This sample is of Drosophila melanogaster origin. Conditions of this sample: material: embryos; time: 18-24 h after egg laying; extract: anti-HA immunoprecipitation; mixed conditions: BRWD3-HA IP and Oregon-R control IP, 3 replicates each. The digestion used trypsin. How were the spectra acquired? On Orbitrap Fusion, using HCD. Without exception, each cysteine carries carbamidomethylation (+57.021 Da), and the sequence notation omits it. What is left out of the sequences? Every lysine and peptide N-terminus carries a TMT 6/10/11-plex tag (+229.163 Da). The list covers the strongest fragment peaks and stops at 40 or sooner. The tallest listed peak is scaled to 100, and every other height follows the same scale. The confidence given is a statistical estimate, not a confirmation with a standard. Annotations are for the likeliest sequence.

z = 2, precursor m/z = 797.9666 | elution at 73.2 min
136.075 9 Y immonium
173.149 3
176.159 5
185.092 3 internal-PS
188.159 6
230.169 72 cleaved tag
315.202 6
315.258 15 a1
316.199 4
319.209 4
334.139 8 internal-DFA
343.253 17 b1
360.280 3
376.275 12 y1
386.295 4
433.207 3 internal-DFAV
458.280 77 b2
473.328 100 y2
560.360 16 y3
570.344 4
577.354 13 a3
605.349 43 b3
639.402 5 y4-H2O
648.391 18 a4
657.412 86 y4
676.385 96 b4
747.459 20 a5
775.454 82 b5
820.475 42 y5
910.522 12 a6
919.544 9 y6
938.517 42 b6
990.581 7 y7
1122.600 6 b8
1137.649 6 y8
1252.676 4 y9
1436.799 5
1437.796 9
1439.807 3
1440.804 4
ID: LDFAVYPSPK
Est. probability: 0.99
Lower-ranked matches: none
Chemical formula: C71[13C]8H121N13[15N]2O19; Precursor error: +0.9 ppm; Intensity explained: 93%; Taxon: Drosophila melanogaster; Order taken from the database: none